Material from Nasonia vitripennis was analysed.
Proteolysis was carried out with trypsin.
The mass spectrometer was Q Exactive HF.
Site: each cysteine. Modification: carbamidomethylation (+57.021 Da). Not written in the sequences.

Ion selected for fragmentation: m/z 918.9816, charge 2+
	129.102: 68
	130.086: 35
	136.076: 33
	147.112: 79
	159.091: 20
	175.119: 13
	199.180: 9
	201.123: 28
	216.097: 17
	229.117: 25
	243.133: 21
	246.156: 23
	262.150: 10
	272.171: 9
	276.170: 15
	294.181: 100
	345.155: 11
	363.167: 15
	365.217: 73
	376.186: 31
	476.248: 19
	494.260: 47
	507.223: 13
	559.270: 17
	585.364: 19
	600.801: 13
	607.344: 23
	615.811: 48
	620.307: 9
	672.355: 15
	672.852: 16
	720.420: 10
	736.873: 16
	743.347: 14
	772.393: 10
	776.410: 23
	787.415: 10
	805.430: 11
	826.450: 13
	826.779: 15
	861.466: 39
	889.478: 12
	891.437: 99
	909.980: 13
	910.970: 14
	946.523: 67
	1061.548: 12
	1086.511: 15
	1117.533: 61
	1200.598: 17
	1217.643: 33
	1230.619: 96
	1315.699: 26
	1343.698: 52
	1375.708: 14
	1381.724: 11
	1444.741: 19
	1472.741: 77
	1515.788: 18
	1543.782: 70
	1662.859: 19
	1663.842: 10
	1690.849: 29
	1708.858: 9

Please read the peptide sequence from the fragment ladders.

For precursor m/z 918.9816 and charge 2+: neutral mass 1835.949 Da.

y series, read from the C-terminus, starting from water plus a proton (19.018):
y1 147.112: +128.094 = K
y2 294.181: +147.069 = F
y3 365.217: +71.036 = A
y4 494.260: +129.043 = E
y5 607.344: +113.084 = L/I
y6 720.420: +113.076 = L/I
y8 946.523: +226.103 = perhaps E + P (order unknown)
y9 1061.548: +115.025 = D
y10 1217.643: +156.095 = R
Intact peptide (MH+) less the final y ion: 619.31 = a stretch of undetermined residues

b ions: N-terminus first, starting mass one proton (1.007):
b2 229.117: +228.110 = perhaps D + L/I, or E + V, or M + P (order unknown)
b3 376.186: +147.069 = F
b4 507.223: +131.037 = M
b5 620.307: +113.084 = L/I
b6 776.410: +156.103 = R
b7 891.437: +115.027 = D
b9 1117.533: +226.096 = perhaps E + P (order unknown)
b10 1230.619: +113.086 = L/I
b11 1343.698: +113.079 = L/I
b12 1472.741: +129.043 = E
b13 1543.782: +71.041 = A
b14 1690.849: +147.067 = F
Last b ion to whole peptide (MH+, less water): 128.10 = K

Combined: <228.110>FMLRD<226.096>LLEAFK. These steps give only the mass of each gap. Any L could be I.

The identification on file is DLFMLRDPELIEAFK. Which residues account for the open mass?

228.110: DL, 228.111 by calculation
226.096: PE, 226.095 by calculation
Its calculated mass is 1835.949 Da, and the precursor gives 1835.949.

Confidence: almost certain
Fragment assignments: 294.181 -> y(2), 891.437 -> b(7), 1230.619 -> b(10), 147.112 -> y(1), 1472.741 -> b(12), 365.217 -> y(3), 1543.782 -> b(13), 129.102 -> y(1)-H2O, 946.523 -> y(8), 1117.533 -> b(9), 1343.698 -> b(11), 615.811 -> b(10)^2, 494.260 -> y(4), 861.466 -> y(14)^2, 130.086 -> y(1)-NH3, 1217.643 -> y(10), 376.186 -> b(3), 1690.849 -> b(14), 201.123 -> a(2), 1315.699 -> a(11), 229.117 -> b(2), 776.410 -> b(6), 607.344 -> y(5), 243.133 -> internal EL, 476.248 -> y(4)-H2O, 1444.741 -> y(12)-NH3, 1662.859 -> a(14), 1515.788 -> a(13), 559.270 -> b(9)^2, 736.873 -> b(12)^2, 672.852 -> b(11)^2+i, 672.355 -> b(11)^2, 276.170 -> y(2)-H2O, 507.223 -> b(4), 909.980 -> parent-H2O^2, 1061.548 -> y(9), 720.420 -> y(6), 772.393 -> b(13)^2, 620.307 -> b(5)